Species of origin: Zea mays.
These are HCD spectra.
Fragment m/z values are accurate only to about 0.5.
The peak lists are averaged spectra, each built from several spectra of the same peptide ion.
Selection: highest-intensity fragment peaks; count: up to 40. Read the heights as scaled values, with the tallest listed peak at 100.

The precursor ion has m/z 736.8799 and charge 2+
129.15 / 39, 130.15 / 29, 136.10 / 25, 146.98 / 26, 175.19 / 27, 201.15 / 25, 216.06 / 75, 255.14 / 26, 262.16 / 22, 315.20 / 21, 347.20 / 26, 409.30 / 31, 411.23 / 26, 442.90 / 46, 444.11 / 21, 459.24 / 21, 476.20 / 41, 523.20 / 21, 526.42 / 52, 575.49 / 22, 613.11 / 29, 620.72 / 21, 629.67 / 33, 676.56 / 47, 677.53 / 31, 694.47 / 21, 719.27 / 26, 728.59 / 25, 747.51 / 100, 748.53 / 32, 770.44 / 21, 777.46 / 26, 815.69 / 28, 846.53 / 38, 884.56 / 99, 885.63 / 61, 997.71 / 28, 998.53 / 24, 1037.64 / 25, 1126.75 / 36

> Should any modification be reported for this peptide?
No reportable modification.

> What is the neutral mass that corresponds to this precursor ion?
Using (m/z − 1.00728) × 2, the mass is 1471.745 Da.

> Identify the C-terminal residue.
R, that is, arginine.

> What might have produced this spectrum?
SQMEIHATSLISR (confidence 0.99)

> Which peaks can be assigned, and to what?
747.51: y7
884.56: y8
216.06: b2
885.63: y8+i
676.56: y6
442.90: y8(2+)
476.20: b4
1126.75: y10
629.67: y11(2+)
748.53: y7+i
997.71: y9
175.19: y1
347.20: b3
262.16: y2
575.49: y5
459.24: b4-NH3

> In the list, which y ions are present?
y1, y2, y5, y6, y7, y8, y9, y10 and y11.

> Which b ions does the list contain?
b2, b3 and b4.

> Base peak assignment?
The ion at m/z 747.51 is y7, corresponding to the last 7 residues (ATSLISR), charge 1+.

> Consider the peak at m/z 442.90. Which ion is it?
At m/z 442.90: y8(2+), corresponding to the last 8 residues (HATSLISR), charge 2+.